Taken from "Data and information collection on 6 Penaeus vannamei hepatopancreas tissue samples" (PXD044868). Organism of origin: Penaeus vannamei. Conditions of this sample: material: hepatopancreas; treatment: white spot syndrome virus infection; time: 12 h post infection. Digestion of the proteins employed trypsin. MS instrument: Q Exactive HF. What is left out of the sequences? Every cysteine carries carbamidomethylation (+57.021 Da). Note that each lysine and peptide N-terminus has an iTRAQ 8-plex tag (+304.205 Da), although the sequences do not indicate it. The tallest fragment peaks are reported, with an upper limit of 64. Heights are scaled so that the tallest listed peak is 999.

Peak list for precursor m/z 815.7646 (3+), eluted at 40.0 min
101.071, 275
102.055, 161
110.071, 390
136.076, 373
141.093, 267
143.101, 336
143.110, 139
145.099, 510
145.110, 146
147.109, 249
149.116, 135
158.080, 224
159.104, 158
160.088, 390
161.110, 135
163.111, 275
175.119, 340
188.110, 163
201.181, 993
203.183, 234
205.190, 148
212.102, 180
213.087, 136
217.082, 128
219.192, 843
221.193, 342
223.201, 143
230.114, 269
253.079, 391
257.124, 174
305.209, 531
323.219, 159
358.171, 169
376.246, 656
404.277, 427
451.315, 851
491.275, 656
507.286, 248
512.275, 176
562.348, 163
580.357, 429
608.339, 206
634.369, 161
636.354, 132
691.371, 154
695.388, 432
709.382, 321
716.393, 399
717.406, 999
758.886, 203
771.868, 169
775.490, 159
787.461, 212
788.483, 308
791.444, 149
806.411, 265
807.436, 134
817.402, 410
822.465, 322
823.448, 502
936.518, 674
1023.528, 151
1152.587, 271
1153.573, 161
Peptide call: AMTTLNSETQQLQDEK (99%)
Molecular formula: C88[13C]14H173N27[15N]2O37S
Theoretical neutral mass: 2444.2678 Da
Intensity explained: 34%
Bonds covered: 12 of 15
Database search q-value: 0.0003
Protein match: Structural maintenance of chromosomes protein 4 (C7M84_009342, A0A423T748)
Residues: 49-64
Protein's organism: Penaeus vannamei
Stretches of unproven order: T9-L12
Annotated peaks:
- 101.071: imm Q
- 102.055: imm E
- 305.209: whole tag
- 358.171: TQQ internal
- 376.246: b1
- 451.315: y1
- 507.286: b2
- 562.348: y2-H2O
- 580.357: y2
- 608.339: b3
- 691.371: b4-H2O
- 695.388: y3
- 709.382: b4
- 806.411: y4-NH3
- 822.465: b5
- 823.448: y4
- 936.518: b6
- 1023.528: b7
- 1152.587: b8